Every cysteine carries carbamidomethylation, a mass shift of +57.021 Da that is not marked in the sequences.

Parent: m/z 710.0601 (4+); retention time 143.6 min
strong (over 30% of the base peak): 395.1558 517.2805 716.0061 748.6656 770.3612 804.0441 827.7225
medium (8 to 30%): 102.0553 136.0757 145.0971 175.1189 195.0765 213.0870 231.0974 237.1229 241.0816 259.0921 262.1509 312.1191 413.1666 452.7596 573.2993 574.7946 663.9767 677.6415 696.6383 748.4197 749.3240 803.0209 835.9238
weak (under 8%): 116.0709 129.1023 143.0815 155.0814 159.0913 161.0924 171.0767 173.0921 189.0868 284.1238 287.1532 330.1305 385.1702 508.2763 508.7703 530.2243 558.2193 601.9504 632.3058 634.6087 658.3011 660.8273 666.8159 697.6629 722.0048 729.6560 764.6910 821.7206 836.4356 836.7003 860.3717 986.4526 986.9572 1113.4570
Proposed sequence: EEATYGVWAERDS[+79.9663]DDERPSFGGKR - 0.80 or EEATY[+79.9663]GVWAERDSDDERPSFGGKR - 0.10 or EEAT[+79.9663]YGVWAERDSDDERPSFGGKR - 0.10
The peaks do not settle the modification site.
Neutral mass: 2836.211 Da
Marked peaks, taking the likeliest candidate: y1 at 175.1189 | y8++ at 452.7596 | y9++ at 517.2805 | y10++ at 574.7946 | y11++ at 632.3058 | y16+++ at 634.6087 | y17+++ at 696.6383 | y18+++ at 729.6560 | y19+++ at 748.6656 | y20+++ at 803.0209 | y21+++ at 836.7003 | b2 at 259.0921 | b3 at 330.1305 | y9-H2O++ at 508.2763 | y9-NH3++ at 508.7703 | y12-H3PO4++ at 666.8159 | b2-H2O at 241.0816 | b3-H2O at 312.1191 | b4-H2O at 413.1666 | a1 at 102.0553 | a2 at 231.0974 | internal-AT-CO at 145.0971 | internal-AT-H2O at 155.0814 | internal-AT at 173.0921 | imm Y at 136.0757 | imm W at 159.0913

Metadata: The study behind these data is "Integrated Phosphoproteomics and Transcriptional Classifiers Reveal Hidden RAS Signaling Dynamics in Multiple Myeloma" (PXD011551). Taxon: Homo sapiens. Digestion protease: trypsin. The measurements used Q Exactive Plus as the mass spectrometer and HCD for fragmentation.